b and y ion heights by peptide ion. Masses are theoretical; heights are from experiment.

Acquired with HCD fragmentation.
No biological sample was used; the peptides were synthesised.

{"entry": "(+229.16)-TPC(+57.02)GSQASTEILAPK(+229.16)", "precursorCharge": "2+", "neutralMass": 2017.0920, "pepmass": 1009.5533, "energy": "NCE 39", "mz": [331.218, 376.276, 473.328, 544.366, 588.301, 645.323, 657.450, 732.355, 770.534, 860.413, 899.576, 931.451, 1018.482, 1119.530, 1248.573, 1361.657, 1474.741, 1545.778], "intensity": [330, 220, 999, 230, 40, 40, 80, 40, 40, 70, 10, 50, 30, 20, 90, 40, 20, 10], "assignment": ["b1", "y1", "y2", "y3", "b3", "b4", "y4", "b5", "y5", "b6", "y6", "b7", "b8", "b9", "b10", "b11", "b12", "b13"]}

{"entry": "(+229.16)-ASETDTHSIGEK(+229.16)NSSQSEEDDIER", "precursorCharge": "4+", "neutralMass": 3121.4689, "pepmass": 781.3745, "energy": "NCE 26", "mz": [175.119, 417.246, 486.235, 517.282, 529.751, 532.273, 572.305, 586.293, 610.320, 614.804, 639.330, 647.299, 711.027, 733.357, 776.342, 797.380, 834.404, 902.751, 947.945, 976.456, 992.417, 1032.998, 1076.514], "intensity": [133, 200, 466, 133, 599, 133, 67, 133, 67, 67, 67, 67, 67, 999, 133, 666, 333, 133, 133, 666, 133, 400, 599], "assignment": ["y1", "y3", "b7++", "b3", "b8++", "y4", "b12+++", "b9++", "b13+++", "b10++", "b14+++", "y5", "b16+++", "b5", "y6", "y19+++", "b6", "b21+++", "y14++", "y15++", "y8", "y16++", "y17++"]}

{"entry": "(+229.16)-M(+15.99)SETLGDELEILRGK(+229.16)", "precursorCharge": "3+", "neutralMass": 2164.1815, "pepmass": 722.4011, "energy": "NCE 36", "mz": [376.276, 408.287, 433.297, 529.350, 593.871, 679.896, 736.438, 786.962, 851.483, 894.999, 979.460, 1108.503, 1358.784], "intensity": [100, 400, 500, 400, 999, 200, 200, 300, 400, 500, 100, 200, 100], "assignment": ["y1", "y5++", "y2", "y7++", "y8++", "y10++", "y11++", "y12++", "y13++", "y14++", "b7", "b8", "y10"]}

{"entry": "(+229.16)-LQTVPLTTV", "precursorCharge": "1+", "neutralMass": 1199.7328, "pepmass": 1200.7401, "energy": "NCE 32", "mz": [320.182, 343.254, 471.313, 530.318, 572.361, 629.387, 671.429, 768.482, 881.566, 982.613, 1083.661], "intensity": [20, 160, 280, 110, 889, 20, 999, 40, 120, 60, 30], "assignment": ["y3", "b1", "b2", "y5", "b3", "y6", "b4", "b5", "b6", "b7", "b8"]}

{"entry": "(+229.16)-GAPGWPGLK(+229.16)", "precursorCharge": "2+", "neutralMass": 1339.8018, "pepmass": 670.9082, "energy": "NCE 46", "mz": [287.192, 358.229, 376.276, 455.282, 489.360, 512.303, 546.381, 643.434, 698.382, 829.513, 852.457, 886.535, 983.588], "intensity": [999, 779, 420, 90, 100, 440, 190, 659, 80, 30, 20, 20, 20], "assignment": ["b1", "b2", "y1", "b3", "y2", "b4", "y3", "y4", "b5", "y5", "b7", "y6", "y7"]}

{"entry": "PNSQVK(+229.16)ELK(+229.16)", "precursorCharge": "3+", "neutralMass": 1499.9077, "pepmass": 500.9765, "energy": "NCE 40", "mz": [212.103, 299.135, 376.276, 427.194, 442.264, 488.334, 489.360, 526.262, 537.868, 601.897, 618.402, 645.413, 702.435, 975.660, 1074.729], "intensity": [829, 529, 999, 110, 50, 999, 649, 30, 789, 290, 559, 879, 729, 90, 40], "assignment": ["b2", "b3", "y1", "b4", "b6++", "y4++", "y2", "b5", "y5++", "y6++", "y3", "y7++", "y8++", "y4", "y5"]}

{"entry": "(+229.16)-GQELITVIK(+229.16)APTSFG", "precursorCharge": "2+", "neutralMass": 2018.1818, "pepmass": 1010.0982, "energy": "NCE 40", "mz": [223.108, 287.192, 310.140, 411.187, 415.250, 508.240, 544.293, 579.277, 657.377, 720.963, 756.482, 770.461, 871.509, 899.048, 936.535, 970.577, 1049.619, 1083.661, 1148.688, 1249.735, 1440.919], "intensity": [40, 230, 30, 20, 290, 90, 999, 30, 799, 370, 110, 490, 490, 20, 100, 240, 50, 180, 20, 30, 10], "assignment": ["y2", "b1", "y3", "y4", "b2", "y5", "b3", "y6", "b4", "b9++", "b10++", "b5", "b6", "b13++", "y7", "b7", "y8", "b8", "y9", "y10", "b9"]}

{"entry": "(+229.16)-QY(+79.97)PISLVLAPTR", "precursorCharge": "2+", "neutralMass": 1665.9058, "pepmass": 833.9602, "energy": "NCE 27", "mz": [175.119, 358.229, 373.219, 444.257, 557.341, 601.258, 656.409, 769.493, 856.525, 1011.511, 1066.662, 1110.580, 1223.664, 1294.701, 1309.692], "intensity": [320, 519, 999, 839, 430, 579, 230, 100, 170, 120, 340, 200, 360, 480, 200], "assignment": ["y1", "b1", "y3", "y4", "y5", "b2", "y6", "y7", "y8", "b6", "y10", "b7", "b8", "b9", "y11"]}

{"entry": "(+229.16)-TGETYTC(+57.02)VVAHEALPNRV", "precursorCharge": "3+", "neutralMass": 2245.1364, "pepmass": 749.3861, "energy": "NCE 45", "mz": [118.086, 274.187, 331.218, 388.239, 468.257, 485.283, 517.282, 553.309, 598.367, 618.330, 669.404, 781.393, 798.447, 865.438, 882.441, 935.506, 1006.543, 1042.471, 1105.611, 1141.540, 1240.608, 1311.645], "intensity": [10, 70, 150, 150, 390, 270, 689, 30, 80, 999, 310, 430, 210, 70, 260, 100, 180, 230, 70, 80, 40, 20], "assignment": ["y1", "y2", "b1", "b2", "y8++", "y4", "b3", "y10++", "y5", "b4", "y6", "b5", "y7", "y15++", "b6", "y8", "y9", "b7", "y10", "b8", "b9", "b10"]}

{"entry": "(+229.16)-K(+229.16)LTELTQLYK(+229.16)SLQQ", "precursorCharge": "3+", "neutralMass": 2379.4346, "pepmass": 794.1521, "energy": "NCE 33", "mz": [147.076, 275.135, 294.218, 350.760, 388.219, 401.284, 465.805, 475.251, 498.290, 522.347, 554.832, 572.871, 587.428, 636.900, 669.385, 693.442, 700.512, 774.974, 832.509, 930.602, 953.603, 995.572, 997.119, 1043.687, 1053.661, 1108.656, 1117.690, 1144.734, 1236.715, 1272.793, 1337.763, 1385.877, 1450.847], "intensity": [212, 131, 50, 50, 20, 81, 363, 50, 30, 383, 40, 494, 40, 999, 20, 837, 40, 161, 303, 81, 333, 393, 222, 71, 222, 212, 111, 61, 111, 50, 81, 40, 20], "assignment": ["y1", "y2", "b1++", "b2++", "y3", "b3++", "b4++", "y4", "y6++", "b5++", "y7++", "b6++", "b1", "b7++", "y9++", "b8++", "b2", "b9++", "y5", "b4", "b10++", "y6", "b11++", "b5", "b12++", "y7", "b13++", "b6", "y8", "b7", "y9", "b8", "y10"]}

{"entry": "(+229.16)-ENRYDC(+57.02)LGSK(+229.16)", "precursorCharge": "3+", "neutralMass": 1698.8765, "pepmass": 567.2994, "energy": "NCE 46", "mz": [315.182, 359.213, 376.276, 454.227, 463.308, 473.256, 520.329, 534.242, 633.413, 671.343, 793.444, 907.447, 908.471], "intensity": [430, 430, 629, 809, 340, 290, 999, 90, 270, 90, 190, 220, 180], "assignment": ["b3++", "b1", "y1", "b5++", "y2", "b2", "y3", "b6++", "y4", "y9++", "y5", "b5", "y6"]}

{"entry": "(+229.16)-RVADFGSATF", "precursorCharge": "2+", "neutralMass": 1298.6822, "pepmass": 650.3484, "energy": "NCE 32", "mz": [166.086, 267.134, 338.171, 386.271, 409.740, 438.250, 481.766, 485.340, 517.285, 556.377, 567.809, 629.293, 671.404, 818.472, 875.494, 962.526, 1033.563, 1134.610], "intensity": [330, 539, 20, 60, 70, 120, 759, 20, 989, 50, 999, 60, 460, 50, 120, 230, 370, 80], "assignment": ["y1", "y2", "y3", "b1", "b5++", "b6++", "b7++", "b2", "b8++", "b3", "b9++", "y6", "b4", "b5", "b6", "b7", "b8", "b9"]}